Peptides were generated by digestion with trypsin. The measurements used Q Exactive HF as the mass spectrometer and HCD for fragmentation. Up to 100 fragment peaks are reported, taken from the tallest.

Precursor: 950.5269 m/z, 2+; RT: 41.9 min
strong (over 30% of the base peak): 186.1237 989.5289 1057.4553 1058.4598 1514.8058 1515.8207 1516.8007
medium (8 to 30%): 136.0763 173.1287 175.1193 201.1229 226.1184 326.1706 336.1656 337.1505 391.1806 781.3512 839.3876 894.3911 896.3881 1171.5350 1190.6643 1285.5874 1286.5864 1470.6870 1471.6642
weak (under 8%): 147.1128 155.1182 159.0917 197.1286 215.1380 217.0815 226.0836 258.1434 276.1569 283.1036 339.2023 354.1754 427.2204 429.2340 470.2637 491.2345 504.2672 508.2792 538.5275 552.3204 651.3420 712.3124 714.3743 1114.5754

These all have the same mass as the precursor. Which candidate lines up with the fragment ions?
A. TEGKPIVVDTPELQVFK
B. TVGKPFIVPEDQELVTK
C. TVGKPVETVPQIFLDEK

Candidate C.

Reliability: 99%
Fragment ions: y1 (147.1128); a2 (173.1287); b2 (201.1229); b3 (258.1434); y2 (276.1569); int PVE (326.1706); int PQI (339.2023); y3 (391.1806); int PVET (427.2204); int VETV (429.2340); y4 (504.2672); y5 (651.3420); y8 (989.5289); y13 (1514.8058); y13 13C (1515.8207)